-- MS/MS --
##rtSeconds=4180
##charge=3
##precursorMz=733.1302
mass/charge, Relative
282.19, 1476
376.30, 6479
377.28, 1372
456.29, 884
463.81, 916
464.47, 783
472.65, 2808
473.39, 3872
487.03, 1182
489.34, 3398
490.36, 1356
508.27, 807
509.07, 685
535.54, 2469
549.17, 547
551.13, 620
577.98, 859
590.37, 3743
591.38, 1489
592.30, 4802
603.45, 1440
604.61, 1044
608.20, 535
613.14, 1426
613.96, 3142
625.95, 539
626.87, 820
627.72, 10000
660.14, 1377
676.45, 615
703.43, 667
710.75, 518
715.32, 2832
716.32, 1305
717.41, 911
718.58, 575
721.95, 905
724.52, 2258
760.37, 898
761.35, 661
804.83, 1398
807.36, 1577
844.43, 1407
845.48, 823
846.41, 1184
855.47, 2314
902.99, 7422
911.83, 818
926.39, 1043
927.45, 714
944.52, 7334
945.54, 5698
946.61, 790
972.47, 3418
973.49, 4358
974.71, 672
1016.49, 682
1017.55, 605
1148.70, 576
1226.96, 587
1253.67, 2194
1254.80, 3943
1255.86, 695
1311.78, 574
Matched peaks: 376.30: y1 +K[TMT6plex], 489.34: y2 +L, 590.37: y3 +T, 703.43: y4 +L, 760.37: y5 +G, 944.52: y7 +PS, 508.27: y8 2+ +A, 603.45: b3 +[TMT6plex]-LFL, 844.43: b5 +LQ, 972.47: b6 +Q, 592.30: b8 2+ +PL, 1253.67: b9 +A, 627.72: b9 2+, 804.83: b13 2+, 855.47: b14 2+ +T, 911.83: b15 2+ +L, 377.28: y1 isotope, 591.38: y3 isotope, 845.48: b5 isotope
Putative peptide: [TMT6plex]-LFLLQQPLAPSGLTLK[TMT6plex] - 0.99
Molecular formula: C99[13C]8H179N21[15N]2O25
Precursor mass error: +1.6 ppm
Matched intensity: 44%
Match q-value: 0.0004
From protein: Rhomboid domain-containing protein 2 (RHBDD2, Q6NTF9)

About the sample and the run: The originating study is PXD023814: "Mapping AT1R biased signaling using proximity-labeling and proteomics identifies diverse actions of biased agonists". Sample from Homo sapiens. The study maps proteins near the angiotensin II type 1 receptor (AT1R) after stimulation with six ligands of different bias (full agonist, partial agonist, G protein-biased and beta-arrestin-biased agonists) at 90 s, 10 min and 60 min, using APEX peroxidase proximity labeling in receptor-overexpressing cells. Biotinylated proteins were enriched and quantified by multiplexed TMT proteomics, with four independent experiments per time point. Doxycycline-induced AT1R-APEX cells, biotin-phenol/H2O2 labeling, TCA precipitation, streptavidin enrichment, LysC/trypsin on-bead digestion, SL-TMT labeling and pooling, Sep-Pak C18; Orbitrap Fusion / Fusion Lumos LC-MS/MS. The sample: material: cells (streptavidin-enriched proximity-labeled proteins); genotype: doxycycline-inducible AT1R-APEX overexpression; extract: biotin-streptavidin enrichment; method: TMT multiplexed labeling, Orbitrap. Enzyme used for proteolysis: trypsin. Precursor fragmentation: CID. MS2 resolution: low (0.5 m/z tolerance).